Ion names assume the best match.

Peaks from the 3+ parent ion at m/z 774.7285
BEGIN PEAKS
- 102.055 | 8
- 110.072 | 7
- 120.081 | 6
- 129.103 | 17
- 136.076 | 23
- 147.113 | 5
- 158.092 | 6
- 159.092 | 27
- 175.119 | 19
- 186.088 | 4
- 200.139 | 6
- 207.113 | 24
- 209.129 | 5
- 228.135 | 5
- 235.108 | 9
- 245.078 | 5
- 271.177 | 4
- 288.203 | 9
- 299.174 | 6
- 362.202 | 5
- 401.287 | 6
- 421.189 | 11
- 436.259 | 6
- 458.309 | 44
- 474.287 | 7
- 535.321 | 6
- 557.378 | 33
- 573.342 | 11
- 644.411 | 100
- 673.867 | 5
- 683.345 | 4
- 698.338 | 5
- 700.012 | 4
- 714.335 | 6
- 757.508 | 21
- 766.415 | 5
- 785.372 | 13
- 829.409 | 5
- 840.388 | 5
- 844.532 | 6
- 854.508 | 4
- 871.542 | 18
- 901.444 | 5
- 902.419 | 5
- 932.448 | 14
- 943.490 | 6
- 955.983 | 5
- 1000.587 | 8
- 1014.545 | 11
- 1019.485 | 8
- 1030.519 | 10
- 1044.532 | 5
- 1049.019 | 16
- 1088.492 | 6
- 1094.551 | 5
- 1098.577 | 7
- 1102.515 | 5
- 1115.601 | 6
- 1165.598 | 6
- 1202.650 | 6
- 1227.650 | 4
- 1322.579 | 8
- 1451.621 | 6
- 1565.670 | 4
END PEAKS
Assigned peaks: 175.12: y1; 288.20: y2; 401.29: y3; 458.31: y4; 557.38: y5; 644.41: y6; 757.51: y7; 871.54: y8; 1000.59: y9; 1115.60: y10; 1202.65: y11; 1044.53: y19 2+; 235.11: b2; 421.19: b3; 714.34: b6; 785.37: b7; 932.45: b8; 1019.49: b9; 1322.58: b12; 1451.62: b13; 1565.67: b14; 158.09: y1-NH3; 271.18: y2-NH3; 854.51: y8-NH3; 1098.58: y10-NH3; 1102.52: b10-H2O; 207.11: a2; 200.14: int NL-CO; 228.14: int NL; 245.08: int DE; 102.06: imm(E); 110.07: imm(H); 120.08: imm(F); 136.08: imm(Y); 159.09: imm(W)
Peptide: AYWVGHAFSTSDENLSVGILR
Estimated probability: 0.99
Molecular formula: C105H156N28O32
Calculated monoisotopic mass: 2321.1440 Da
Error: +8.4 ppm
Matched intensity: 72%
Bonds covered: 17 of 20
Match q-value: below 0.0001
Protein's organism: Methanococcus maripaludis
Precursor neutral mass: 2321.164 Da
Residues whose order the peaks leave open: A1-Y2, V4-H6

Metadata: The study covers Nitratidesulfovibrio vulgaris str. Hildenborough and Methanococcus maripaludis S2. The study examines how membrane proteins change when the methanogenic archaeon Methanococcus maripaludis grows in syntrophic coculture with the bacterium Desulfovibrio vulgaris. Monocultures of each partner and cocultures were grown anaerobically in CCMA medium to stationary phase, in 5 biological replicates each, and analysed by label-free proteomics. Sample details: treatment: monoculture; material: whole cells; medium: CCMA medium, anaerobic, 37 °C; time: stationary phase. Protease for the digest: trypsin. The spectra come from Orbitrap Exploris 480, and fragmentation was by HCD.